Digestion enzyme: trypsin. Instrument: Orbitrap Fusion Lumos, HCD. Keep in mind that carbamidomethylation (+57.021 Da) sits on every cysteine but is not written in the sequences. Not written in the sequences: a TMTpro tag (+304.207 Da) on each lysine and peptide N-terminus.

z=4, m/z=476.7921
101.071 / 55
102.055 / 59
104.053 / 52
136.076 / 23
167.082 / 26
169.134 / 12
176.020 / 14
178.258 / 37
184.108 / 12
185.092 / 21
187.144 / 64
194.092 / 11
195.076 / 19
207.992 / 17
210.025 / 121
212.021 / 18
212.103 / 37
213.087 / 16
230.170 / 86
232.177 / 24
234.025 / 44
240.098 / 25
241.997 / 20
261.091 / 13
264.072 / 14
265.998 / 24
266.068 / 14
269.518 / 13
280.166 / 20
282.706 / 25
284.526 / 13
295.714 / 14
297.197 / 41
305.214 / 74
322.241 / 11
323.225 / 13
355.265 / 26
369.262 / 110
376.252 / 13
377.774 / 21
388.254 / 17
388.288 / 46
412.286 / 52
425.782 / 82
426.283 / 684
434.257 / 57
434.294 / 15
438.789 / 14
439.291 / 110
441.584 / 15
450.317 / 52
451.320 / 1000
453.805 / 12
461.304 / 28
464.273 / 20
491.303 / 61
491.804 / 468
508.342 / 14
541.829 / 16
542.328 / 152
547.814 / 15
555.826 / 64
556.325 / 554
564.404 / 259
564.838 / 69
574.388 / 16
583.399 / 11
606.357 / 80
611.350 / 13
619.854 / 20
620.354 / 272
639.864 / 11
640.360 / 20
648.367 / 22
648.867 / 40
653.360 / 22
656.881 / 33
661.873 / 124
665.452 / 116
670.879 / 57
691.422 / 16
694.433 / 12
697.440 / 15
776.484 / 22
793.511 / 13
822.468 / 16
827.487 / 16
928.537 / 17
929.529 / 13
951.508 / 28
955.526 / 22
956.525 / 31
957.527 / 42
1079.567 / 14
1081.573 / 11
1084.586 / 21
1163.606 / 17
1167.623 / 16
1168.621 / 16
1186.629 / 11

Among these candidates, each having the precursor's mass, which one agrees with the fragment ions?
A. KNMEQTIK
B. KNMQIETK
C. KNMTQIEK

A, i.e. KNMEQTIK. b and y ions matched: 11 for A, 6 for B and 7 for C.

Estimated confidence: near certain
Labelled peaks:
- y1, 451.320
- b2^2+, 426.283
- b4^2+, 556.325
- b3^2+, 491.804
- b5^2+, 620.354
- y2, 564.404
- b6-H2O^2+, 661.873
- y3, 665.452
- b1^2+, 369.262
- intact tag, 305.214
- imm. E, 102.055
- b6^2+, 670.879
- imm. Q, 101.071
- imm. M, 104.053
- y2^2+, 282.706
- y4-NH3, 776.484
- y4-H2O^2+, 388.254
- b4-NH3^2+, 547.814
- y1-NH3, 434.294
- internal-ME, 261.091
- y4, 793.511
- b5-H2O^2+, 611.350